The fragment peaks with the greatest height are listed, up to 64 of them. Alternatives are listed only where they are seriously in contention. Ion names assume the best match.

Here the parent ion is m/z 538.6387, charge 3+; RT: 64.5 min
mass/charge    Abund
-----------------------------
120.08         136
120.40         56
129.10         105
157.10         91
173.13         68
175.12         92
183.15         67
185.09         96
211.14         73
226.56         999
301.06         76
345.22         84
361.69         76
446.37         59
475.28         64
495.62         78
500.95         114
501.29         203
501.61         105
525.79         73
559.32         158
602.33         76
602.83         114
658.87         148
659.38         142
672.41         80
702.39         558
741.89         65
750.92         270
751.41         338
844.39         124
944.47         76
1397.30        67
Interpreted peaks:
175.12  y1 +R
602.33  y10(2+)
658.87  y11(2+) +I
702.39  y12(2+) +S
750.92  y13(2+) +P
500.95  y13(3+)
211.14  b2 +LP
183.15  a2
501.29  y13(3+)+i
751.41  y13(2+)+i
Sequences that fit:
* LPSITDRPSLPYVR, probability 0.90
Calculated monoisotopic mass: 1612.8937 Da; Error: +0.4 ppm; Intensity explained: 39%; Precursor neutral mass: 1612.894 Da

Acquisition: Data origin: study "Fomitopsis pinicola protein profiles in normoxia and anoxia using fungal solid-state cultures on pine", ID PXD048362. The sample was sourced from Fomitopsis pinicola. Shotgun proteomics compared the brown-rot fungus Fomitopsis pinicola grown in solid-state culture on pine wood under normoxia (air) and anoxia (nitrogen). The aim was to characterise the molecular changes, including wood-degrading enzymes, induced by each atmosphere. Digestion was done with trypsin. What were the spectra measured on? Orbitrap Exploris 480.